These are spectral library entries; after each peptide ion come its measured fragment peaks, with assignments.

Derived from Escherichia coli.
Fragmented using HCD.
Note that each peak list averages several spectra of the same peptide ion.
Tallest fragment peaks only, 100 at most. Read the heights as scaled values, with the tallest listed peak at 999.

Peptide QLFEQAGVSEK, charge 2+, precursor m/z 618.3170
[
(86.10 374) (imm L/I)
(87.06 37)
(101.07 113) (a1)
(102.06 81) (imm E)
(110.07 124)
(120.08 999) (imm F)
(124.44 41)
(124.45 34)
(124.45 87)
(124.46 93)
(124.47 129)
(124.47 235)
(124.48 219)
(124.49 85)
(124.49 68)
(124.50 77)
(124.50 334)
(124.51 219)
(124.52 103)
(124.52 117)
(124.53 69)
(124.53 135)
(124.54 76)
(129.07 97) (internal AG)
(129.10 231) (y1-H2O)
(130.09 134) (y1-NH3)
(141.07 65)
(147.11 281) (y1)
(157.10 78) (internal GV)
(157.13 200)
(159.08 111)
(169.10 46)
(169.13 83)
(175.12 187)
(185.13 62)
(196.14 263)
(197.13 383)
(200.14 41)
(201.09 42)
(205.10 57)
(214.15 526) (a2)
(215.14 44)
(217.08 40) (internal SE)
(218.15 157)
(224.14 259) (b2-H2O)
(225.12 66) (b2-NH3)
(228.10 52)
(240.10 87) (internal EQ-H2O)
(240.13 95)
(242.15 156) (b2)
(243.13 37)
(244.14 121)
(246.11 52)
(249.12 86) (internal FE-CO)
(258.11 42) (internal EQ)
(258.14 102) (y2-H2O)
(276.15 65) (y2)
(277.12 206) (internal FE)
(288.12 235)
(290.15 270)
(301.78 297)
(311.13 33)
(311.17 33)
(331.23 76)
(334.19 37)
(341.18 38)
(344.20 32)
(363.19 385) (y3)
(371.21 55) (b3-H2O)
(372.19 103) (b3-NH3)
(389.22 46) (b3)
(401.20 107)
(405.17 96) (internal FEQ)
(462.26 53) (y4)
(472.24 58)
(476.21 99) (internal FEQA)
(497.91 49)
(497.96 53)
(498.01 78)
(500.25 37) (b4-H2O)
(519.28 228) (y5)
(590.31 320) (y6)
(604.31 57)
(605.31 94)
(609.31 126) (precursor-H2O²⁺)
(700.36 37)
(701.35 157) (y7-NH3)
(718.37 192) (y7)
(756.37 92) (b7-H2O)
(777.37 70)
(802.43 33)
(805.34 45)
(812.38 49)
(829.41 85) (y8-H2O)
(847.42 227) (y8)
(855.44 42) (b8-H2O)
(977.47 40)
(994.48 330) (y9)
(1004.50 37)
(1048.52 34)
]
Certainty: high, 99%

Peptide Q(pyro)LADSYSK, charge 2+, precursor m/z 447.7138
[
(70.03 28)
(70.07 188)
(72.08 387)
(73.05 32)
(74.06 60)
(84.04 114) (a1)
(84.08 231) (imm K-NH3)
(86.10 999) (imm L/I)
(86.10 31)
(87.06 40)
(88.04 34) (imm D)
(97.27 49)
(101.07 37)
(102.06 63)
(104.05 88)
(110.07 276)
(115.09 45)
(120.08 213)
(129.07 44)
(129.10 398) (y1-H2O)
(130.07 29)
(130.09 137) (y1-NH3)
(136.08 132) (imm Y)
(141.07 147)
(143.12 121)
(147.11 252) (y1)
(157.13 33)
(159.08 90)
(159.09 45)
(170.06 51)
(171.11 32)
(175.12 145)
(185.16 165)
(186.12 49)
(187.07 98)
(197.13 344) (a2)
(199.18 155)
(200.14 27)
(201.12 65)
(213.16 58)
(216.13 35) (y2-H2O)
(218.15 48)
(225.12 60) (b2)
(226.12 43)
(228.13 68)
(234.14 147) (y2)
(235.11 35)
(244.17 36)
(246.16 131)
(261.16 103)
(268.16 40) (a3)
(274.10 31) (internal ADS)
(296.16 36) (b3)
(333.19 91)
(348.19 50)
(361.03 133)
(397.21 55) (y3)
(429.25 57)
(484.24 138) (y4)
(599.27 96) (y5)
(670.30 66) (y6)
]
Certainty: high, 99%

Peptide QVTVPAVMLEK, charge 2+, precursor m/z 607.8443
[
(84.04 334) (imm E-H2O)
(84.08 93) (imm K-NH3)
(86.10 938) (imm L/I)
(91.05 54)
(101.07 333) (a1)
(102.06 52) (imm E)
(104.05 114) (imm M)
(110.07 197)
(119.05 52)
(120.08 341)
(124.52 57)
(124.54 184)
(124.55 215)
(124.56 287)
(124.57 310)
(124.58 207)
(124.59 314)
(124.60 126)
(124.61 115)
(127.09 388)
(129.07 55)
(129.10 159) (y1-H2O)
(130.09 62) (y1-NH3)
(131.12 148)
(133.04 97)
(136.08 999)
(147.11 120) (y1)
(155.08 74)
(155.12 70)
(157.13 83)
(159.09 328)
(166.09 124)
(169.10 100)
(169.13 71)
(171.15 146)
(173.13 99)
(175.09 243)
(175.12 364)
(182.13 217)
(183.11 245)
(187.14 52)
(197.13 110)
(199.14 79)
(200.14 342) (a2)
(203.08 70)
(207.11 715)
(210.12 107) (b2-H2O)
(211.11 53) (b2-NH3)
(213.09 90)
(213.93 54)
(213.94 153)
(214.15 63)
(228.13 150) (b2)
(233.16 74)
(235.11 659)
(240.10 85)
(242.15 82)
(244.11 57)
(244.17 123)
(257.12 88)
(258.14 55) (y2-H2O)
(274.12 81)
(290.08 80)
(293.16 53)
(294.14 76)
(301.79 161)
(311.17 159) (b3-H2O)
(312.16 114) (b3-NH3)
(314.17 91)
(329.18 64) (b3)
(341.16 74)
(344.20 90) (internal VML)
(353.18 75)
(365.22 55)
(389.24 72) (y3)
(392.23 55)
(399.20 95) (internal PAVM)
(403.16 97)
(410.24 70) (b4-H2O)
(467.22 150)
(469.22 56)
(512.29 64) (internal PAVML)
(520.28 122) (y4)
(580.31 213)
(641.33 65) (internal PAVMLE)
(690.39 58) (y6)
(709.35 360)
(715.40 89)
(738.36 57)
(787.44 462) (y7)
(802.43 69)
(803.49 63)
(804.49 75)
(839.41 55)
(869.38 724)
(924.50 199)
(982.47 514)
(987.55 105) (y9)
(1016.52 64)
(1053.50 137)
]
Certainty: high, 99%

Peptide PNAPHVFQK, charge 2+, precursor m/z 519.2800
[
(110.07 92) (imm H)
(115.09 38)
(120.08 215) (imm F)
(129.10 279) (y1-H2O)
(130.08 118) (y1-NH3)
(136.07 134)
(147.11 208) (y1)
(158.09 58)
(167.08 122)
(169.13 108)
(175.12 139)
(178.31 167)
(184.11 153) (a2)
(197.13 72)
(212.10 999) (b2)
(219.11 103)
(233.13 222)
(235.12 257) (internal PH)
(237.13 62) (internal HV)
(240.13 68)
(257.16 92) (y2-H2O)
(258.14 147) (y2-NH3)
(265.13 63) (b3-H2O)
(275.17 95) (y2)
(276.13 106) (internal FQ)
(283.14 521) (b3)
(308.66 86) (b6²⁺)
(334.18 134) (internal PHV)
(378.21 141) (y6²⁺)
(390.21 116)
(405.22 84) (internal APHV)
(412.20 67)
(422.24 292) (y3)
(432.22 67)
(446.22 68) (b8²⁺)
(470.75 72) (y8²⁺)
(481.25 79) (internal PHVF)
(489.27 98)
(502.24 58)
(510.76 172) (precursor-NH3²⁺)
(517.25 169) (b5)
(521.30 204) (y4)
(550.33 131)
(588.32 98) (a6)
(599.29 80) (b6-NH3)
(609.31 107) (internal PHVFQ)
(616.32 187) (b6)
(617.34 111)
(628.24 209)
(658.36 202) (y5)
(723.37 57)
(738.39 56) (y6-NH3)
(746.35 67) (b7-NH3)
(755.41 946) (y6)
(763.38 131) (b7)
(777.46 280)
(794.39 48)
(813.48 190)
(826.45 390) (y7)
(831.43 64)
(891.45 65)
(923.47 78) (y8-NH3)
(940.49 410) (y8)
(951.45 118)
]
Certainty: high, 99%

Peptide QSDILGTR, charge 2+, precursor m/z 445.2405
[
(126.06 98)
(129.07 49)
(129.10 83)
(147.11 64)
(149.04 66)
(153.07 54)
(158.09 172) (y1-NH3)
(159.08 51) (internal GT)
(170.09 284)
(171.08 138)
(175.12 413) (y1)
(181.06 60)
(183.11 121)
(188.10 61) (a2)
(198.09 199) (b2-H2O)
(199.07 89) (b2-NH3)
(199.18 54)
(200.14 383)
(201.12 182)
(216.10 72) (b2)
(228.13 101)
(254.12 96)
(259.14 74) (y2-NH3)
(276.17 55) (y2)
(295.10 63)
(296.09 57)
(298.15 63)
(302.53 52)
(313.11 307) (b3-H2O)
(314.10 94) (b3-NH3)
(315.18 38) (y3-H2O)
(316.16 150) (y3-NH3)
(333.19 999) (y3)
(341.02 115)
(359.03 230)
(381.18 52)
(398.20 70)
(399.19 272)
(426.20 110) (b4-H2O)
(427.23 75)
(429.24 117) (y4-NH3)
(436.24 536) (precursor-H2O²⁺)
(539.28 43) (b5-H2O)
(559.36 418) (y5)
(661.39 159)
(674.38 474) (y6)
(761.42 251) (y7)
]
Certainty: high, 99%